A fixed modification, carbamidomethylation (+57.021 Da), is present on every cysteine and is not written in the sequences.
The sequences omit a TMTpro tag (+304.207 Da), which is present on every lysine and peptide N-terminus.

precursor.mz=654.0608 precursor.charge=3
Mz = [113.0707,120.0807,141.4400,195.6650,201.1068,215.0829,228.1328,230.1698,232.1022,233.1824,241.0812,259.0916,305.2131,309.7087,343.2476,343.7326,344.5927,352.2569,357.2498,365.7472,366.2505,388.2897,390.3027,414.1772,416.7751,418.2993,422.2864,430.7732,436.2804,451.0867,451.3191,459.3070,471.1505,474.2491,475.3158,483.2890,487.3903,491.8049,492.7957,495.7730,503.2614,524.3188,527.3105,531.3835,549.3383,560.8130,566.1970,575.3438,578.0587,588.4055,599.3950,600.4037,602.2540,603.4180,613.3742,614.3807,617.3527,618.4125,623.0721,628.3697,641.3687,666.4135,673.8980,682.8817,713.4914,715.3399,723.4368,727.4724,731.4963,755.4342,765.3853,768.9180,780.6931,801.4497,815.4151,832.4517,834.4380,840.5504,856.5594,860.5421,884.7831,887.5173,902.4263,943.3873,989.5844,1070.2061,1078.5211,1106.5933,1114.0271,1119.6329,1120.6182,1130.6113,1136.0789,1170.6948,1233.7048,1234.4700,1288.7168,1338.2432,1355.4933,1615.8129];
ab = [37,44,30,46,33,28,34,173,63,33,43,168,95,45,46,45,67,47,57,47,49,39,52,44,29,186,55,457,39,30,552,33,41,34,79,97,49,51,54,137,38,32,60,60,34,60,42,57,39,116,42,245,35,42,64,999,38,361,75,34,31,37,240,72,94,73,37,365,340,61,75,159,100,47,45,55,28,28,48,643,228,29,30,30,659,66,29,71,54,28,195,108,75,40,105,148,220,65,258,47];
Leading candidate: LLSIEEMLIYK
Assignment confidence: 99%
Next best: none found
Error: -0.3 ppm
Matched intensity: 48%
Identified fragments:
m/z 451.3191: y1 +K
m/z 614.3807: y2 +Y
m/z 727.4724: y3 +I
m/z 840.5504: y4 +L
m/z 418.2993: b1 +L
m/z 531.3835: b2 +L
m/z 618.4125: b3 +S
m/z 731.4963: b4 +I
m/z 860.5421: b5 +E
m/z 989.5844: b6 +E
m/z 1120.6182: b7 +M
m/z 1233.7048: b8 +L
m/z 600.4037: b3-H2O
m/z 713.4914: b4-H2O
m/z 390.3027: a1
m/z 241.0812: int(EE-H2O)
m/z 259.0916: int(EE)
m/z 305.2131: tag ion

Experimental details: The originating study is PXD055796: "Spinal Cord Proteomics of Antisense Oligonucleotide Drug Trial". Source organism: Homo sapiens. Experimental condition: run type: fraction series; material: spinal cord tissue; extract: high-pH reversed-phase peptide fraction; fraction: 25. Proteins were proteolysed with trypsin. The instrument in this experiment was Orbitrap Astral; ions were fragmented by HCD.